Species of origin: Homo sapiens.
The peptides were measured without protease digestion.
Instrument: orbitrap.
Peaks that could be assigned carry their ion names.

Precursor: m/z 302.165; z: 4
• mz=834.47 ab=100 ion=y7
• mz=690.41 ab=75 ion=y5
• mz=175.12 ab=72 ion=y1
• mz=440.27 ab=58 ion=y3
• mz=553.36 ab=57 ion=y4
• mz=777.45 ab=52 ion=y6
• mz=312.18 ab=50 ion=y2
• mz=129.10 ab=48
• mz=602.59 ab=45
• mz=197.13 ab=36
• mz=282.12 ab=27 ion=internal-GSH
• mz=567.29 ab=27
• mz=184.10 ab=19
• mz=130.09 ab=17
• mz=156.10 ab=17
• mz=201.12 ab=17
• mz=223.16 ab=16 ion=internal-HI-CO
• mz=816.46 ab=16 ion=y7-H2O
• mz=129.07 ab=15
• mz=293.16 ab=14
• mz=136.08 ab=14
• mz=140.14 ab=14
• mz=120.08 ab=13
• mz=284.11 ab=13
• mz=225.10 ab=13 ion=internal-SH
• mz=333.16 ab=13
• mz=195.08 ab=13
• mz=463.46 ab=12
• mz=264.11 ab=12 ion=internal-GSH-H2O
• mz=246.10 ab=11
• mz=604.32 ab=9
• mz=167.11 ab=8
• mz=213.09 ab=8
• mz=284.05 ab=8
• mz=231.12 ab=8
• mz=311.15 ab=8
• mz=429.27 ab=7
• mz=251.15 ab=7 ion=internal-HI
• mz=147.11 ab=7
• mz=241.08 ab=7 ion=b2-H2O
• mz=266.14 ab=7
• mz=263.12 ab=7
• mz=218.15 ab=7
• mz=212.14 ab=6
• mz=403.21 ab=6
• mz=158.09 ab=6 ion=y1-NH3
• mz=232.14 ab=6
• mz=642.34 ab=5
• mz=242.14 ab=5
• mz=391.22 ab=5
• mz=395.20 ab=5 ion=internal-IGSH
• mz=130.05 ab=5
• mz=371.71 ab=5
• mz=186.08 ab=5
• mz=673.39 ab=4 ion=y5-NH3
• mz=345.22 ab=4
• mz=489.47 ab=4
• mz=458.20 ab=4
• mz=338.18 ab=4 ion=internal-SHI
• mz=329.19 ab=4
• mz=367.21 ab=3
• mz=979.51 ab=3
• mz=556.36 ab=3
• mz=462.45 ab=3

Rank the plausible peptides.
EEIGSHIKHR [confident]